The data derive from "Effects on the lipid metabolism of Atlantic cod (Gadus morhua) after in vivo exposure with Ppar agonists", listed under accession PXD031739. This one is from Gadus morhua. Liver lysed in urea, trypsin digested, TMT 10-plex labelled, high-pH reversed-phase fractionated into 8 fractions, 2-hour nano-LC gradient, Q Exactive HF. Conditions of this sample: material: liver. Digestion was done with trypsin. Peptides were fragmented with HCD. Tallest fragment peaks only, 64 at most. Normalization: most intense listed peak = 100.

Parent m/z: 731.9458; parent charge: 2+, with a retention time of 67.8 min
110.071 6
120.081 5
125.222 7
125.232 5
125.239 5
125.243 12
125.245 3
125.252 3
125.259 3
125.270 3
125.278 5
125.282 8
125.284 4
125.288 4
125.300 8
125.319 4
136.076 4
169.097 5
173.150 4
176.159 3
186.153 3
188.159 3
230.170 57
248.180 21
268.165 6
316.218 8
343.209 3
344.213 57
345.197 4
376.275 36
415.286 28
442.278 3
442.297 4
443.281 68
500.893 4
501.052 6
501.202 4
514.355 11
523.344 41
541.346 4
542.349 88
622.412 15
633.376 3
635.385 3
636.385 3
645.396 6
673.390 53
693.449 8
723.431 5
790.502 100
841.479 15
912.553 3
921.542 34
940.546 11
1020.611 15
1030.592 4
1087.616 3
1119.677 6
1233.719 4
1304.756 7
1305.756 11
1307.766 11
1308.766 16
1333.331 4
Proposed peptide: (+229.16)-NVVMPAVFK(+229.16) (firm, 99%)
Modified residues: a TMT 6/10/11-plex tag on the N-terminus and a TMT 6/10/11-plex tag on K9
Monoisotopic mass: 1461.8783 Da
Precursor mass error: -0.9 ppm
Matched intensity: 76%
Bond coverage: 8 of 8
Protein's organism: Gadus morhua
Order taken from the database: none
Interpreted peaks: 120.081 is immonium F, 169.097 is internal PA, 230.170 is tag ion, 268.165 is internal PAV, 316.218 is a1, 344.213 is b1, 376.275 is y1, 415.286 is a2, 443.281 is b2, 514.355 is a3, 523.344 is y2, 542.349 is b3, 622.412 is y3, 645.396 is a4, 673.390 is b4, 693.449 is y4, 723.431 is parent-NH3²⁺, 790.502 is y5, 841.479 is b6, 912.553 is a7, 921.542 is y6, 940.546 is b7, 1020.611 is y7, 1087.616 is b8, 1119.677 is y8